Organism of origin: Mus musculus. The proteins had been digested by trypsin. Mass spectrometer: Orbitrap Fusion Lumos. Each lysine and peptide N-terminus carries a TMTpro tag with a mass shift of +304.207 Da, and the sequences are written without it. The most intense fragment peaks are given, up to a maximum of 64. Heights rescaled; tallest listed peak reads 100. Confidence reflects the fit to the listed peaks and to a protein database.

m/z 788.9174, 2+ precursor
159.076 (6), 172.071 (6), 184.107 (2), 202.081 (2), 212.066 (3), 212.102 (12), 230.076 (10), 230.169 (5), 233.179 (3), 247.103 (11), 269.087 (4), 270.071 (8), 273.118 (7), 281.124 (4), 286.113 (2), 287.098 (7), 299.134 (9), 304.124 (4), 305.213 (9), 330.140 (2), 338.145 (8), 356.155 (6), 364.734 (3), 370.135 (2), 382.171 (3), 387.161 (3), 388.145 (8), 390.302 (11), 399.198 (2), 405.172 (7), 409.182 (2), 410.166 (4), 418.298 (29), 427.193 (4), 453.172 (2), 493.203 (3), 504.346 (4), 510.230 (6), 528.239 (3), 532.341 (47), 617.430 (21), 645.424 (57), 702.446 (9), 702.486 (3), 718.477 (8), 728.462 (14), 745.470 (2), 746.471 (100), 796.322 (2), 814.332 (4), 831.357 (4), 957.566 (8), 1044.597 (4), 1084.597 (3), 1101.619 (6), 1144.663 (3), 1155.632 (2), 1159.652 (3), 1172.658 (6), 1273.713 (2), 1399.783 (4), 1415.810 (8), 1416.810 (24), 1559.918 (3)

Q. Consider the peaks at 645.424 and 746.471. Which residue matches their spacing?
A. The gap equals 101.047 and corresponds to threonine (T), which has a residue mass of 101.048.

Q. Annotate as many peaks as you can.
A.
247.103 → y2 +NN
304.124 → y3 +G
405.172 → y4 +T
831.357 → y9
418.298 → b1 +L
532.341 → b2 +N
645.424 → b3 +I
746.471 → b4 +T
957.566 → b6 +PN
1044.597 → b7 +S
1101.619 → b8 +G
1172.658 → b9 +A
1273.713 → b10 +T
230.076 → y2-NH3
286.113 → y3-H2O
287.098 → y3-NH3
387.161 → y4-H2O
388.145 → y4-NH3
814.332 → y9-NH3
728.462 → b4-H2O
1084.597 → b8-NH3
1155.632 → b9-NH3
390.302 → a1
504.346 → a2
617.430 → a3
718.477 → a4
1144.663 → a9
159.076 → int TG
172.071 → int GN
184.107 → int PN-CO
202.081 → int NS
212.102 → int PN
273.118 → int TGN
281.124 → int PNS-H2O
299.134 → int PNS
330.140 → int NSGA
356.155 → int PNSG
427.193 → int PNSGA
528.239 → int PNSGAT
305.213 → intact tag

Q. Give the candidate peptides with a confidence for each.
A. LNITPNSGATGNN
Assignment confidence: firm

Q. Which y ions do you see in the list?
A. y2, y3, y4 and y9.

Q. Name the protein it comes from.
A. Protein NDRG1 (Ndrg1, Q62433), residues 372 to 384.

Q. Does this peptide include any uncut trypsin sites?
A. No.